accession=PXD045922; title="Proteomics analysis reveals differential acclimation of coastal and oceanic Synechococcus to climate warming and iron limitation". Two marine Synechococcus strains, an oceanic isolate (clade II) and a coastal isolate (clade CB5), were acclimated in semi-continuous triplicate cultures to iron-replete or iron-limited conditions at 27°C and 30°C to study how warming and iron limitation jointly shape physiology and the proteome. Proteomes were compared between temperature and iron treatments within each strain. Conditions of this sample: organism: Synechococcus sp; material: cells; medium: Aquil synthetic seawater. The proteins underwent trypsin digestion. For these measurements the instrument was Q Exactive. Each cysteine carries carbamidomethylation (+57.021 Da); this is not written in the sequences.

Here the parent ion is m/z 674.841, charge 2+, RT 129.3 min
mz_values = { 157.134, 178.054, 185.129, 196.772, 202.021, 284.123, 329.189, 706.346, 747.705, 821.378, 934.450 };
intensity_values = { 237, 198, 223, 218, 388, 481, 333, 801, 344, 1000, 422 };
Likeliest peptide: ETALLDFETPGR, probability 90%
Chemical formula: C59H93N15O21; Monoisotopic mass: 1347.6670 Da; Explained intensity: 75%; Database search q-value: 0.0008; Precursor neutral mass: 1347.667 Da; Order taken from the database: E1-L4, F7-T9, P10-R12
Ion assignments: 157.134 [int AL-CO], 185.129 [int AL], 284.123 [b3-H2O], 329.189 [y3], 706.346 [y6], 821.378 [y7], 934.450 [y8]